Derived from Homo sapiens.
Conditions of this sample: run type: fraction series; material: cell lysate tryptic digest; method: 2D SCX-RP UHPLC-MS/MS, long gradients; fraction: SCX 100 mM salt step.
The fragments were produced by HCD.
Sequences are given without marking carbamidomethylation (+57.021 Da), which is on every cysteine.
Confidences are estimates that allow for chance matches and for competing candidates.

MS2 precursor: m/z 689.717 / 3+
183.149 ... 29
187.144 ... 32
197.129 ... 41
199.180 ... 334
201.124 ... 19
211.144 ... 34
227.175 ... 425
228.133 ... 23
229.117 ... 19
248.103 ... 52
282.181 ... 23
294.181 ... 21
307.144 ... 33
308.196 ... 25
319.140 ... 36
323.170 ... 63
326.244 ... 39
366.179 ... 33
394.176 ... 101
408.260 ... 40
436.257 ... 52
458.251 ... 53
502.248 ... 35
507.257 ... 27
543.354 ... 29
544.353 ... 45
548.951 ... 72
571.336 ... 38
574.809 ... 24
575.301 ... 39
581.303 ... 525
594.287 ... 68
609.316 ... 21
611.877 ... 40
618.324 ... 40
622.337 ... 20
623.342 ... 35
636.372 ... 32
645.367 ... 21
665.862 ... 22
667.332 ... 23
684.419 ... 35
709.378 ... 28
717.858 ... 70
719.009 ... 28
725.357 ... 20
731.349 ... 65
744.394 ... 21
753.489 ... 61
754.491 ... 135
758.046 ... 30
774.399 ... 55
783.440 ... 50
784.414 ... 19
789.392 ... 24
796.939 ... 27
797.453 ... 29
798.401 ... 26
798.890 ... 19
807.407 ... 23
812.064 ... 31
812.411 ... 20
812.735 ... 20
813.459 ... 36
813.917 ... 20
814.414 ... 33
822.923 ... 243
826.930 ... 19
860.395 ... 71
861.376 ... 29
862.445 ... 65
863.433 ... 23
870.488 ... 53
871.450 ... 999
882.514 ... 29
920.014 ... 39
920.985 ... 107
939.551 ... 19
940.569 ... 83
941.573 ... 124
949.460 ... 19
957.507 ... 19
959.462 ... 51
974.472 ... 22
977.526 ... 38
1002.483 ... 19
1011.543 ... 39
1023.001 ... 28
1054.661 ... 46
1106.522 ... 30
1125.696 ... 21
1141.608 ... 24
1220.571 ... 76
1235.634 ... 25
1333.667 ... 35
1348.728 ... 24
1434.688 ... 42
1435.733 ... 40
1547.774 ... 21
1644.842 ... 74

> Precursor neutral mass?
The value is 2066.129 Da, the product of (m/z − 1.00728) and 3.

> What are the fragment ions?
{"internal PL-CO": 183.149, "internal VP": 197.129, "a_2": 199.180, "internal SI": 201.124, "internal PL": 211.144, "b_2": 227.175, "internal LN": 228.133, "internal VE": 229.117, "internal VPP": 294.181, "y_2": 307.144, "internal PPL": 308.196, "b_3": 326.244, "y_6^2+": 366.179, "y_3": 394.176, "y_4": 507.257, "y_15^3+": 581.303, "y_5": 594.287, "internal PPLTLN": 636.372, "y_11^2+": 667.332, "y_12^2+": 717.858, "y_6": 731.349, "y_13^2+": 774.399, "y_14-H2O^2+": 813.917, "y_14-NH3^2+": 814.414, "y_14^2+": 822.923, "y_7": 860.395, "y_15-H2O^2+": 862.445, "y_15^2+": 871.450, "y_16^2+": 920.985, "y_8": 959.462, "y_17^2+": 977.526, "y_9": 1106.522, "y_10": 1220.571, "y_11": 1333.667, "y_13": 1547.774, "y_14": 1644.842}

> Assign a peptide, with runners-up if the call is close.
IIVPPLTLNFVEHSISCK
Probability: 0.99